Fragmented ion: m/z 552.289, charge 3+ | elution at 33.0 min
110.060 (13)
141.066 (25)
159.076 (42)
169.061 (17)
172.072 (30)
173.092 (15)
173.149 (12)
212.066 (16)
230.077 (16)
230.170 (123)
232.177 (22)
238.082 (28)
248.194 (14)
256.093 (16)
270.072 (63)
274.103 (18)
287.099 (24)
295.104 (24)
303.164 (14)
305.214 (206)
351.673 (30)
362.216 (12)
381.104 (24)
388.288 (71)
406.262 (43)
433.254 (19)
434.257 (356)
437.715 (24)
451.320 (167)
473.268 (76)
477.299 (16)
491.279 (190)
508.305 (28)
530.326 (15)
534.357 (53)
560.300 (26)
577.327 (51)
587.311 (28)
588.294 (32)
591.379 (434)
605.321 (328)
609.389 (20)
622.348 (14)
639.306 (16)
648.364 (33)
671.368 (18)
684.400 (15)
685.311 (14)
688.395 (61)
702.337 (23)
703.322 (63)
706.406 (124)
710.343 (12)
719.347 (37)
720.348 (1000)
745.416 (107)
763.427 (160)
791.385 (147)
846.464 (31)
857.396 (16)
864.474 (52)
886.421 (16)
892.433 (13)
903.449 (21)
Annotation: 451.32 -> y1 +K(+304.21), 534.36 -> y2 +T(-18.01), 591.38 -> y3 +G, 706.41 -> y4 +D, 763.43 -> y5 +G, 864.47 -> y6 +T, 434.26 -> b1 +(+304.21)-E, 491.28 -> b2 +G, 605.32 -> b3 +N, 720.35 -> b4 +D, 791.39 -> b5 +A, 892.43 -> b6 +T, 688.40 -> y4-18, 745.42 -> y5-18, 846.46 -> y6-18, 473.27 -> b2-18, 587.31 -> b3-18, 588.29 -> b3-17, 702.34 -> b4-18, 703.32 -> b4-17, 406.26 -> a1, 577.33 -> a3, 141.07 -> internal-GT(-18.01), 159.08 -> internal-TG, 172.07 -> internal-GN, 173.09 -> internal-AT, 230.08 -> internal-ND, 238.08 -> internal-DGT(-18.01)-18, 256.09 -> internal-DGT(-18.01), 274.10 -> internal-TGD, 287.10 -> internal-GND, 305.21 -> whole tag
Match: (+304.21)-EGNDATGDGT(-18.01)K(+304.21), strong, 90%
Molecular formula: C56[13C]14H113N15[15N]4O26; Calculated mass: 1653.8455 Da; Share of listed intensity explained: 83%; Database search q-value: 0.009; Organism: Mus musculus; Precursor neutral mass: 1653.845 Da; Order not shown by the fragments: none

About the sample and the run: Material from Mus musculus was analysed. Sample conditions: material: chondrocytes; extract: total protein (unenriched); fraction: 01. enzyme=trypsin. Acquisition was done on Orbitrap Fusion Lumos.